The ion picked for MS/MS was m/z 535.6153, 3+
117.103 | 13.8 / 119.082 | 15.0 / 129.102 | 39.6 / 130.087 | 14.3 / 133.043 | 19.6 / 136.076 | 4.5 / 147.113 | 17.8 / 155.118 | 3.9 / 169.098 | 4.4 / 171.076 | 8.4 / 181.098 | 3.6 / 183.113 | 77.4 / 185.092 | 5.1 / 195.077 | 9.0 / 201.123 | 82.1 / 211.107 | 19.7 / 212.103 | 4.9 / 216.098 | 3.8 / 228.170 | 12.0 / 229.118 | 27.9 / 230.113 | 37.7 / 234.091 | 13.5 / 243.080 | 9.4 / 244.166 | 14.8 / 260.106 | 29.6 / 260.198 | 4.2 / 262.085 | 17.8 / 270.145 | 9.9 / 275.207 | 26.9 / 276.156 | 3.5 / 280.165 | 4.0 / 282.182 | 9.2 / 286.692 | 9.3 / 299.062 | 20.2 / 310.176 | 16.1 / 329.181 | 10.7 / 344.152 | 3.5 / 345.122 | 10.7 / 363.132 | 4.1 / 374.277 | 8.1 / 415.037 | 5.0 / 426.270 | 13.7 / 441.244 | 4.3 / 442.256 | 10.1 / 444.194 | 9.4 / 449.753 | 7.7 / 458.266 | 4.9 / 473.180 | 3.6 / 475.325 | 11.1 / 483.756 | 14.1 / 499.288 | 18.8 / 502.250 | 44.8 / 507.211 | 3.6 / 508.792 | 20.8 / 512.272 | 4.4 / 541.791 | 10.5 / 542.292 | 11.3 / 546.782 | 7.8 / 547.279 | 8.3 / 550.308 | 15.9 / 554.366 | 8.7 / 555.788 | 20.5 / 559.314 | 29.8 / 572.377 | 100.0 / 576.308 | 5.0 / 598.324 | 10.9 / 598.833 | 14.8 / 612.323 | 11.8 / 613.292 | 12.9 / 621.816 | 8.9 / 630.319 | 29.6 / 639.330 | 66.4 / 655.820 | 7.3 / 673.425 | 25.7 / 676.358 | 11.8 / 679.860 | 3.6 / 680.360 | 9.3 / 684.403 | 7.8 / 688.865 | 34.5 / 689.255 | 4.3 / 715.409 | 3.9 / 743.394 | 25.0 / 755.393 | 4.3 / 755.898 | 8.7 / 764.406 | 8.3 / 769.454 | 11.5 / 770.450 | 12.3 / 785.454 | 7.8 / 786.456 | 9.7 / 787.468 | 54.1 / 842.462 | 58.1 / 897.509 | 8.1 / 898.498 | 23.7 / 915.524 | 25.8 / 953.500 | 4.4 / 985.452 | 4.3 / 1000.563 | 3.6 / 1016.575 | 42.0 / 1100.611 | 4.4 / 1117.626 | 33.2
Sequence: EVVC[+57.0215]TTQNTPTVKK - 99%
Modified residues: carbamidomethylation on C4
Monoisotopic mass: 1603.8240 Da
Mass error: +0.1 ppm
Explained intensity: 60%
From protein: RecQ-like DNA helicase BLM (BLM, P54132)
Protein's organism: Homo sapiens
Peaks accounted for:
ion	m/z
y5	572.377
a2	201.123
y11++	639.330
y7	787.468
y9	1016.575
y1-H2O	129.102
internal-TQ	230.113
y12++	688.865
y10	1117.626
y10++	559.314
internal-VC[+57.0215]	260.106
y11-H2O++	630.319
b2	229.118
y2	275.207
y8	915.524
y6	673.425
y8-NH3	898.498
y9++	508.792
b2-H2O	211.107
imm(C(cam))	133.043
y1	147.113
internal-C[+57.0215]T	262.085
b3-H2O	310.176
y10-H2O++	550.308
y1-NH3	130.087
internal-PTVK	426.270
internal-C[+57.0215]T-CO	234.091
internal-VK	228.170
y7-H2O	769.454
y4	475.325
internal-C[+57.0215]TT-H2O	345.122
y5++	286.692
y5-H2O	554.366
y8-H2O	897.509
y3	374.277
y8-NH3++	449.753
internal-TQ-H2O	212.103
y8++	458.266
internal-C[+57.0215]TT	363.132
internal-NT	216.098
y12-H2O++	679.860

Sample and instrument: The origin of the sample is Homo sapiens. The peptides result from digestion with trypsin. The fragmentation method was HCD.